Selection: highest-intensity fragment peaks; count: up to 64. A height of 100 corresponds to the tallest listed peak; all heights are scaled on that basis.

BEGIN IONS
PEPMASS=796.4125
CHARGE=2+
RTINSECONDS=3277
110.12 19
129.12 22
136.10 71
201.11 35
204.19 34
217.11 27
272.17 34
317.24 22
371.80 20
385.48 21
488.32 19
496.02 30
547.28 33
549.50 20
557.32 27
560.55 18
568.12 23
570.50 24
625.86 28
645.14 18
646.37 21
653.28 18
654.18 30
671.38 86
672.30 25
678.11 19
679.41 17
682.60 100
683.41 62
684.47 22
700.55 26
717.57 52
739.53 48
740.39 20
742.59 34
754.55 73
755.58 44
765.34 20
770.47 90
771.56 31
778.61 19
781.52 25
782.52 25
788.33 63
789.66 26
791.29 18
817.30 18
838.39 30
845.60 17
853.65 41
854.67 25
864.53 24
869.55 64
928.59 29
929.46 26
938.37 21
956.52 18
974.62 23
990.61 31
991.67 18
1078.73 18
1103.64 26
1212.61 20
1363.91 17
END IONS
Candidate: DIGGDGSHVALNALPR (prob. 99%)
Theoretical neutral mass: 1590.8114 Da | Precursor error: -0.6 ppm | Taxon: Toxoplasma gondii | Neutral mass: 1590.810 Da
Matched peaks:
682.60 y14++
754.55 y7
755.58 y7 iso1
853.65 y8
201.11 a2
272.17 y2
990.61 y9
496.02 y9++
654.18 y13++
838.39 b9
854.67 y8 iso1
570.50 y5
568.12 y11++
110.12 immonium H
991.67 y9 iso1

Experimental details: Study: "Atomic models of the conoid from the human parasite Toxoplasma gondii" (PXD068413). The material is from Toxoplasma gondii. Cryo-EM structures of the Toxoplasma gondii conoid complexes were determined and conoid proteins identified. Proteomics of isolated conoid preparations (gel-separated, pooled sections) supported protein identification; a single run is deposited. The peptides result from digestion with trypsin. MS used: Orbitrap Eclipse. Low-resolution MS/MS; allow 0.5 m/z on fragment masses.